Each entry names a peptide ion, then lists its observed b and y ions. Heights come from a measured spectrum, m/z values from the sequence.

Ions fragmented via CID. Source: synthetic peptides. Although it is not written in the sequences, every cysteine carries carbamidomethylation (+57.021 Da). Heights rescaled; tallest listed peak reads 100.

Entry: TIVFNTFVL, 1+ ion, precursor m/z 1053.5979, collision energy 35
(461.276,4) [b4]
(575.319,11) [b5]
(593.329,7) [y5]
(676.366,13) [b6]
(740.398,20) [y6]
(823.435,44) [b7]
(839.466,9) [y7]
(922.503,100) [b8]

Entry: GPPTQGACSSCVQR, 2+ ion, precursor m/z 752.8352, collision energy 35
(252.134,2) [b3]
(303.178,6) [y2]
(353.182,6) [b4]
(402.246,5) [y3]
(481.241,18) [b5]
(538.262,6) [b6]
(562.277,12) [y4]
(576.748,2) [y10^2]
(609.299,10) [b7]
(649.309,19) [y5]
(675.798,50) [y12^2]
(724.324,19) [y13^2]
(736.341,26) [y6]
(769.330,6) [b8]
(856.362,6) [b9]
(896.371,44) [y7]
(943.394,3) [b10]
(967.408,21) [y8]
(1024.430,100) [y9]
(1103.424,2) [b11]
(1152.488,23) [y10]
(1202.493,6) [b12]
(1253.536,13) [y11]
(1330.551,8) [b13]
(1350.589,49) [y12]

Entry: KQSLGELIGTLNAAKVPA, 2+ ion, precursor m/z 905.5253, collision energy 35
(643.341,2) [b6]
(663.375,2) [b13^2]
(698.893,2) [b14^2]
(756.425,6) [b7]
(762.941,6) [b15^2]
(812.475,100) [b16^2]
(841.478,1) [y17^2]
(861.001,5) [b17^2]
(869.509,7) [b8]
(884.520,2) [y9]
(926.531,1) [b9]
(941.541,2) [y10]
(1027.578,1) [b10]
(1054.625,1) [y11]
(1140.662,2) [b11]
(1167.710,2) [y12]
(1254.705,1) [b12]
(1325.742,2) [b13]
(1396.779,5) [b14]
(1524.874,2) [b15]
(1623.943,2) [b16]